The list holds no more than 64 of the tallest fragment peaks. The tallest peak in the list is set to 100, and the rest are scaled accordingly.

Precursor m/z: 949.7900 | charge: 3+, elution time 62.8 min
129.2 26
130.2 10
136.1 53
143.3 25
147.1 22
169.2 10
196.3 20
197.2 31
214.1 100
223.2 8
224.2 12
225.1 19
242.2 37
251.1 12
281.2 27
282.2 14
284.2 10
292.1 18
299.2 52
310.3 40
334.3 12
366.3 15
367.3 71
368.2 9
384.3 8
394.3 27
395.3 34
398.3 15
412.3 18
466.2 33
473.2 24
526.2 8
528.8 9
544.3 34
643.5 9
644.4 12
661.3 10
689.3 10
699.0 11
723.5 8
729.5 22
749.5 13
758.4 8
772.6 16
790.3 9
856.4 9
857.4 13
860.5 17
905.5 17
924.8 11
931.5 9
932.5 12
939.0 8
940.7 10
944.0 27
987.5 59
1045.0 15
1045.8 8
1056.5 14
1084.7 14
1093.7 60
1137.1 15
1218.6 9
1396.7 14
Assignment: QIGIYSPN(+0.98)GQQYTPQDREQVAYYK, firm, 98%
Chemical formula: C127H187N33O42
Precursor mass error: -1.0 ppm
Cleavages seen: 16 of 23
Ions assigned:
147.1 → y1
310.3 → y2
473.2 → y3
544.3 → y4
643.5 → y5
1056.5 → y8
528.8 → y8^2
1396.7 → y11
699.0 → y11^2
749.5 → y12^2
987.5 → y16^2
1045.0 → y17^2
1093.7 → y18^2
729.5 → y18^3
1137.1 → y19^2
1218.6 → y20^2
242.2 → b2
299.2 → b3
412.3 → b4
931.5 → b9
466.2 → b9^2
129.2 → y1-H2O
292.1 → y2-H2O
1084.7 → y18-H2O^2
224.2 → b2-H2O
225.1 → b2-NH3
281.2 → b3-H2O
394.3 → b4-H2O
395.3 → b4-NH3
644.4 → b6-H2O
856.4 → b8-H2O
857.4 → b8-NH3
214.1 → a2
384.3 → a4
944.0 → parent-H2O^3
136.1 → Y immonium

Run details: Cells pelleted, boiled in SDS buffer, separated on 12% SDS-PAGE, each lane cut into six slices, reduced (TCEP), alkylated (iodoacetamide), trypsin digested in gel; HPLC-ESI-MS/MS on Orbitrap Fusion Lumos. Sample details: organism: Salmonella enterica serovar Typhimurium; material: cells; medium: M9CA medium with glucose. The proteins underwent trypsin digestion. Instrument used: Orbitrap Fusion Lumos. Fragments were measured at unit resolution, so match them within 0.5 m/z.